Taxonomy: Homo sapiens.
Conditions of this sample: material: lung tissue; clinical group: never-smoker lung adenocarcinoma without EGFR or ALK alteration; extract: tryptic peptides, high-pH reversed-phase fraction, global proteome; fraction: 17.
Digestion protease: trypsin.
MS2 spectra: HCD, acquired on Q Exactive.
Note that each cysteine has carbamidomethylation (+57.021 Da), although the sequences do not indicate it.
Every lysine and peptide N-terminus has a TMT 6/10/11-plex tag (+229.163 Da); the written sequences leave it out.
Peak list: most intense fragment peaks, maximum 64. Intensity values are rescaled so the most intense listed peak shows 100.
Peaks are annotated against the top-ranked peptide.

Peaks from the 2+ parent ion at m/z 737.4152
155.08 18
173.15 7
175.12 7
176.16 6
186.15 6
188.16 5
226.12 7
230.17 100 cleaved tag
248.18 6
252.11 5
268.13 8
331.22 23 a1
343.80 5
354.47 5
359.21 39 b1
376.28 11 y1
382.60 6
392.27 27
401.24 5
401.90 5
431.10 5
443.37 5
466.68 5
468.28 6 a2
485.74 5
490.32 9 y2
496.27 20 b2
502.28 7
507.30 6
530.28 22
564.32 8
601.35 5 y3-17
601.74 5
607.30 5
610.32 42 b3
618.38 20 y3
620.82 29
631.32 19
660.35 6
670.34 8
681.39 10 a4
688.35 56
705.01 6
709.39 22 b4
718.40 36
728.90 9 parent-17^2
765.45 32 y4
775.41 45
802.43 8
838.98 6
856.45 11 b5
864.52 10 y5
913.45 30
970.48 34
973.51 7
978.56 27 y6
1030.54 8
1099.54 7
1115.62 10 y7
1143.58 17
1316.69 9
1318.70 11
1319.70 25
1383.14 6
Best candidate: EHNVFQNK
How sure: confident, 99%
Modifications: only the fixed ones; Chemical formula: C60[13C]8H106N16[15N]2O18; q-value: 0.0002; Protein: Kinectin (KTN1, Q86UP2); Protein positions: 386-393; Species: Homo sapiens; Observed mass: 1472.816 Da; Residues whose order the peaks leave open: none